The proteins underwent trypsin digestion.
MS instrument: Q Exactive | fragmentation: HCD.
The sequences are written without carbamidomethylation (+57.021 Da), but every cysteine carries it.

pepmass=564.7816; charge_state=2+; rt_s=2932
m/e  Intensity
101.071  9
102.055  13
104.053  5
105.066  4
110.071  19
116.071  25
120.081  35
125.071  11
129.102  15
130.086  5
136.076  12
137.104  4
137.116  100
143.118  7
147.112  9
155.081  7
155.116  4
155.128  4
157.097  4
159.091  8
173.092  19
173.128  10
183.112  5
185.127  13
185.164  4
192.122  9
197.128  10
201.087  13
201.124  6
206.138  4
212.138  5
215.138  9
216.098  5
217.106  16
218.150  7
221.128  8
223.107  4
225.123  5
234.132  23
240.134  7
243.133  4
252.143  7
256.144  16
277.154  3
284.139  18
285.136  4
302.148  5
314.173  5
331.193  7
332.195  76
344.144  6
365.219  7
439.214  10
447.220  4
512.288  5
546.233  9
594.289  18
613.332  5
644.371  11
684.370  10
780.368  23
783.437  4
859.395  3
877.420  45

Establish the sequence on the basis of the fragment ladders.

For the precursor at m/z 564.7816 in charge state 2+, the neutral mass is 1127.549 Da.

The y series is read from the C-terminus and starts from water plus a proton (19.018):
y1 185.127: +166.109 = R(+10.01)
y2 332.195: +147.068 = F
y3 447.220: +115.025 = D
y4 594.289: +147.069 = F
y5 780.368: +186.079 = W
y6 877.420: +97.052 = P
Intact peptide (MH+) less the final y ion: 251.14 = a stretch of undetermined residues

What the steps support is <251.14>PWFDFR(+10); they leave the rest open.

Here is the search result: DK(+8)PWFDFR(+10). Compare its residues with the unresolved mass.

251.14: DK(+8), 251.136 by calculation
The peptide's calculated mass is 1127.552 Da.

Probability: 99%
Ions assigned:
  120.081 immonium F
  159.091 immonium W
  185.127 y1
  234.132 b2-H2O
  252.143 b2
  332.195 y2
  439.214 y6²⁺
  447.220 y3
  546.233 int PWFD
  594.289 y4
  780.368 y5
  877.420 y6